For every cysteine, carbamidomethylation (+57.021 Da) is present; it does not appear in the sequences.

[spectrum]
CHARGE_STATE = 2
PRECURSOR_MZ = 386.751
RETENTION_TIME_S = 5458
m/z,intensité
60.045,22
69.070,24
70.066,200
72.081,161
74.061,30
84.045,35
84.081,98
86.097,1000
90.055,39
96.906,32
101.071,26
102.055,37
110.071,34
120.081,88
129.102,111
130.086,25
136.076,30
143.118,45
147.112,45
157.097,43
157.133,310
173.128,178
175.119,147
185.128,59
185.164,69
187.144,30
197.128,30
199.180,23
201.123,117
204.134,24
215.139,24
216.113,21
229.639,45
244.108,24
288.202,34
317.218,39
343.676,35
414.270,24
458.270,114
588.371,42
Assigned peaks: y1+ +K at 147.112; y6+ at 588.371; b2+ +IA at 185.128; y1-H2O+ at 129.102; y1-NH3+ at 130.086; a2+ at 157.133; int(SI-CO) at 173.128; int(SI) at 201.123; S immonium at 60.045; K-NH3 immonium at 84.081; L/I immonium at 86.097
ID: IAGSIAIK (0.85) / none of these (0.15)
Mods: none; Formula: C35H65N9O10; Bond coverage: 2 of 7; Measured neutral mass: 771.487 Da; Stretches of unproven order: I1-A2, G3-I7

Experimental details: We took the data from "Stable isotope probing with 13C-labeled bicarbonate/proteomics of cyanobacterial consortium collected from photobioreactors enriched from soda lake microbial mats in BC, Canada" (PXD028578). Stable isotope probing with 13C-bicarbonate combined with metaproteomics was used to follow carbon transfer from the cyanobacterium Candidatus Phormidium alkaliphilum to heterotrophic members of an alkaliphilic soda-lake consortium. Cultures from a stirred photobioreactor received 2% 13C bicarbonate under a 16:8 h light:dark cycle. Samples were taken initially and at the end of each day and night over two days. Recorded for this sample: organism: cyanobacterial consortium (Candidatus Phormidium alkaliphilum with heterotrophic bacteria); material: cell pellet; treatment: 13C-bicarbonate (2% 13C); setting: stirred photobioreactor, 16:8 h light:dark. Enzymatic digestion was performed using trypsin. The measurements used Q Exactive as the mass spectrometer and HCD for fragmentation.